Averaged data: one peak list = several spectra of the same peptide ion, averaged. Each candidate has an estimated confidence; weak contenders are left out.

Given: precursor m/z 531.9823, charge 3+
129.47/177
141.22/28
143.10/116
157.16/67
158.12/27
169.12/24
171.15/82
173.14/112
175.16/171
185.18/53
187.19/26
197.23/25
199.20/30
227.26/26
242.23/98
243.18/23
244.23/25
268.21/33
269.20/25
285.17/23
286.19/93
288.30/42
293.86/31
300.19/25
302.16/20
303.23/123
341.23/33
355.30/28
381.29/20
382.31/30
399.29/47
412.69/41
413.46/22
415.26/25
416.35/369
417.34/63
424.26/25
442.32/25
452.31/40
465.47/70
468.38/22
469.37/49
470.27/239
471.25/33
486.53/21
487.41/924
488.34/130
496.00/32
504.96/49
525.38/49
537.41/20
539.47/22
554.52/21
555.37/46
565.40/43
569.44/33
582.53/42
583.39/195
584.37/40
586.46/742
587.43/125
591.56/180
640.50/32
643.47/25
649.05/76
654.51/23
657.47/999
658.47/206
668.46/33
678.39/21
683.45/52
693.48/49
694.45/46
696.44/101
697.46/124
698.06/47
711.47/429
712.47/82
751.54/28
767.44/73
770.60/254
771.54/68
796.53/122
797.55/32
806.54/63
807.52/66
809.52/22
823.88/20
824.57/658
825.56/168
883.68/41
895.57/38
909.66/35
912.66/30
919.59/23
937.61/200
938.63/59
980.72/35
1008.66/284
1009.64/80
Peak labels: 175.16: y1; 303.23: y2; 416.35: y3; 487.41: y4; 586.46: y5; 657.47: y6; 770.60: y7; 883.68: y8; 242.23: b2; 525.38: b5; 711.47: b7; 824.57: b8; 937.61: b9; 1008.66: b10; 157.16: y1-H2O; 286.19: y2-NH3; 399.29: y3-NH3; 470.27: y4-NH3; 569.44: y5-NH3; 640.50: y6-NH3; 565.40: b6-NH3; 693.48: b7-H2O; 806.54: b8-H2O; 417.34: y3 13C; 471.25: y4-NH3 13C; 488.34: y4 13C; 587.43: y5 13C; 658.47: y6 13C; 712.47: b7 13C; 771.54: y7 13C; 825.56: b8 13C; 938.63: b9 13C; 1009.64: b10 13C
Candidate: KLPADGELLAVALQR (0.99)
Mods: none; Share of listed intensity explained: 69%; Residues whose order the peaks leave open: K1-L2, P3-D5, G6-E7

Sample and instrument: Sample organism: Zea mays. Method used for fragmentation: HCD. The fragment scans are low resolution (about ±0.5 m/z).